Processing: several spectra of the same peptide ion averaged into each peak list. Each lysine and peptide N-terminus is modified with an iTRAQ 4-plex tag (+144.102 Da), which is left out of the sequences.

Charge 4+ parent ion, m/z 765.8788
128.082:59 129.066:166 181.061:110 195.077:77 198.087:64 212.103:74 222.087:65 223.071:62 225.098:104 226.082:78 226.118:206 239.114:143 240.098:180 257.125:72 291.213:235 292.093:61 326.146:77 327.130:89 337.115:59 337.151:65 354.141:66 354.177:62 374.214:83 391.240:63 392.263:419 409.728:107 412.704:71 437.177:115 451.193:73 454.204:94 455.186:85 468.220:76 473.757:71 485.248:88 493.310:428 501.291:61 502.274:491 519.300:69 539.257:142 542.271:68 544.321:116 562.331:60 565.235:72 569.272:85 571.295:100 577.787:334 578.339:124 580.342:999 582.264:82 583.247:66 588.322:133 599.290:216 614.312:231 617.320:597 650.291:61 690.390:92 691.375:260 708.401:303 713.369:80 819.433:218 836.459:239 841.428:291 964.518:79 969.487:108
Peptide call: TQQNPQQNAQQNTQQNTQQQSTTK
Posterior probability: 99%
Modifications: only the fixed ones; Molecular formula: C116[13C]6H202N42[15N]2O48; Monoisotopic mass: 3059.4860 Da; Matched intensity: 57%; Bonds covered: 12 of 23; Order taken from the database: T1-Q2, N4-P5, N8-T17
Assignments: 580.34 = y4, 502.27 = b3, 493.31 = y3, 392.26 = y2, 708.40 = y5, 841.43 = b6, 691.38 = y5-NH3, 836.46 = y6, 291.21 = y1, 819.43 = y6-NH3, 599.29 = b4-NH3, 226.12 = internal PQ, 539.26 = internal PQQNA, 969.49 = b7, 409.73 = y6-H2O^2+, 690.39 = y5-H2O, 485.25 = b3-NH3, 374.21 = b2, 713.37 = b5, 964.52 = y7, 468.22 = internal QQNP, 212.10 = internal NP, 257.13 = internal QQ, 473.76 = y7-H2O^2+, 354.18 = internal PQQ, 562.33 = y4-H2O

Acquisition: The sample material stems from Plasmodium falciparum. Precursors were fragmented using HCD.